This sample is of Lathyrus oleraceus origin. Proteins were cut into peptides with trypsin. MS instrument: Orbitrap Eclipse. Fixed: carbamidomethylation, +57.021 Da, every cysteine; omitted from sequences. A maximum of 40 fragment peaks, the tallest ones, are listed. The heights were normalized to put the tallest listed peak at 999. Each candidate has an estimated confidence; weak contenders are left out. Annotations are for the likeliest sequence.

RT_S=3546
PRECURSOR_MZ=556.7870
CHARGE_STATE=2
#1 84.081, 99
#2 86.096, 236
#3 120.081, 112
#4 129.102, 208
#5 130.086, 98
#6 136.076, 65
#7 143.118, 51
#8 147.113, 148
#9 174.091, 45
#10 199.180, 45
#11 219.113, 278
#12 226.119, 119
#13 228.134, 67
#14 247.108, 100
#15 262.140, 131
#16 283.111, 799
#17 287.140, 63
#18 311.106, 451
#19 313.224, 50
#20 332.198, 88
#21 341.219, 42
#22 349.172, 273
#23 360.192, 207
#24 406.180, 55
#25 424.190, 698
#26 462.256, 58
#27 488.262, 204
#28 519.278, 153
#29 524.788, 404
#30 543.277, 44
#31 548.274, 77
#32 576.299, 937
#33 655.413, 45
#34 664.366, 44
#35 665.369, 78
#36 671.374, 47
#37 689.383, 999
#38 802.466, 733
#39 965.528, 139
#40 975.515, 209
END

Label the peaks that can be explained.
y7 689.383
y6 576.299
a2 283.111
y8 802.466
b3 424.190
b2 311.106
p-CH4SO++ 524.788
y3 349.172
immonium L/I 86.096
y1-H2O 129.102
b3-CH4SO 360.192
y5 519.278
y1 147.113
y9 965.528
y2 262.140
b2-CH4SO 247.108
immonium K-NH3 84.081
y1-NH3 130.086
p-NH3++ 548.274
internal LGG 228.134
immonium Y 136.076
y4 462.256
b3-H2O 406.180
y7-H2O 671.374
internal LLGG 341.219

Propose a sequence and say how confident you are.
M(+15.99)YLLGGLSDK - confident, 99%

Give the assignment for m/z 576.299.
m/z 576.299 is identified as y6, representing the last 6 residues (GGLSDK), charge 1+.

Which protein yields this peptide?
Inactive ATP-dependent zinc metalloprotease FTSHI 2 (KIW84_058165, A0A9D5APW6, Pisum sativum), residues 778 to 787.

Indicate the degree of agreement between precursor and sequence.
Taking 556.7864 as the calculated m/z, the error equals +1.0 ppm.